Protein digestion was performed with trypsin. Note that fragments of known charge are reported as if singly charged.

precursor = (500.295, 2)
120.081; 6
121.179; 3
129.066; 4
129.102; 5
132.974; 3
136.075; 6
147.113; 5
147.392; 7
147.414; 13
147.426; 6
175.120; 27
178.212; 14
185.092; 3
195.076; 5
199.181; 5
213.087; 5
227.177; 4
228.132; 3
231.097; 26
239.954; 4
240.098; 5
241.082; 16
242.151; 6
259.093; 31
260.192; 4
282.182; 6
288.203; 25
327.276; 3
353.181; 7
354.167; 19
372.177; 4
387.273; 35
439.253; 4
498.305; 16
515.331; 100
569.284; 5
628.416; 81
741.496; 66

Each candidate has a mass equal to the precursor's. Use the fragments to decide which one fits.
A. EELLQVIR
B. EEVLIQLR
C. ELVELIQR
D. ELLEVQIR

Result: A, EELLQVIR. Ion types: b and y; matched: 8 for A, 4 for B, 1 for C and 3 for D.

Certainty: probable, 95%
Peak annotations:
y1 175.120
LL-CO internal 199.181
LL internal 227.177
a2 231.097
b2-H2O 241.082
LQ internal 242.151
b2 259.093
y2 288.203
b3-H2O 354.167
b3 372.177
y3 387.273
y4-NH3 498.305
y4 515.331
y5 628.416
y6 741.496